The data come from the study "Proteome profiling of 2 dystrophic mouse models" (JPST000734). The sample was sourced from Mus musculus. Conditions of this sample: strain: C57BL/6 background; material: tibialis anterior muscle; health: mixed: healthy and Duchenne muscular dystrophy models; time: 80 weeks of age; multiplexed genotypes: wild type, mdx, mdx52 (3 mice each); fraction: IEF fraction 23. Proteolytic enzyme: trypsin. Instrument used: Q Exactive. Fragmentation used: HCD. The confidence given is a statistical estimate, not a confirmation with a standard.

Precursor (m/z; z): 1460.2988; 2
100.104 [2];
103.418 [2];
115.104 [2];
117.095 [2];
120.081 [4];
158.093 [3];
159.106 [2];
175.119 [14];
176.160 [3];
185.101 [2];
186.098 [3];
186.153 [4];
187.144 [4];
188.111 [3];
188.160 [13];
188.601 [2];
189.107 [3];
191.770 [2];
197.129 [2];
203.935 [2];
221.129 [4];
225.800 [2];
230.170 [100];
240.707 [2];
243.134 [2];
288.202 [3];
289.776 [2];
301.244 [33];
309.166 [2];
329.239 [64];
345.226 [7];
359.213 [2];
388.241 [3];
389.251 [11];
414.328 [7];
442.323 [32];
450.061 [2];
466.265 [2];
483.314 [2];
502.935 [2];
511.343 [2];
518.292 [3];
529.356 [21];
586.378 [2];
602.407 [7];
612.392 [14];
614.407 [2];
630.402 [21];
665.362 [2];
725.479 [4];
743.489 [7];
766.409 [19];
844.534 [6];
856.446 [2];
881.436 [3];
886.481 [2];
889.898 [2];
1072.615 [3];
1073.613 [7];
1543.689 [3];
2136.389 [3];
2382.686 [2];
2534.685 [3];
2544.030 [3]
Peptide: (+229.16)-VISTITNNIQQIIEIEDTFETLR (99%)
Elemental formula: C126[13C]4H216N31[15N]O43
Mass error: +0.9 ppm
Explained intensity: 77%
Cleavages seen: 14 of 22
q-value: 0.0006
Taxon: Mus musculus
Precursor neutral mass: 2918.583 Da
Ions assigned:
100.104 [2] = ?;
103.418 [2] = ?;
115.104 [2] = ?;
117.095 [2] = ?;
120.081 [4] = F immonium;
158.093 [3] = y(1)-NH3;
159.106 [2] = ?;
175.119 [14] = y(1);
176.160 [3] = ?;
185.101 [2] = ?;
186.098 [3] = ?;
186.153 [4] = ?;
187.144 [4] = ?;
188.111 [3] = ?;
188.160 [13] = ?;
188.601 [2] = ?;
189.107 [3] = ?;
191.770 [2] = ?;
197.129 [2] = ?;
203.935 [2] = ?;
221.129 [4] = ?;
225.800 [2] = ?;
230.170 [100] = tag ion;
240.707 [2] = ?;
243.134 [2] = int(IE);
288.202 [3] = y(2);
289.776 [2] = ?;
301.244 [33] = a(1);
309.166 [2] = ?;
329.239 [64] = b(1);
345.226 [7] = ?;
359.213 [2] = ?;
388.241 [3] = ?;
389.251 [11] = y(3);
414.328 [7] = a(2);
442.323 [32] = b(2);
450.061 [2] = ?;
466.265 [2] = ?;
483.314 [2] = ?;
502.935 [2] = ?;
511.343 [2] = b(3)-H2O;
518.292 [3] = y(4);
529.356 [21] = b(3);
586.378 [2] = ?;
602.407 [7] = a(4);
612.392 [14] = b(4)-H2O;
614.407 [2] = ?;
630.402 [21] = b(4);
665.362 [2] = y(5);
725.479 [4] = b(5)-H2O;
743.489 [7] = b(5);
766.409 [19] = y(6);
844.534 [6] = b(6);
856.446 [2] = ?;
881.436 [3] = y(7);
886.481 [2] = ?;
889.898 [2] = ?;
1072.615 [3] = b(8);
1073.613 [7] = ?;
1543.689 [3] = ?;
2136.389 [3] = ?;
2382.686 [2] = ?;
2534.685 [3] = ?;
2544.030 [3] = ?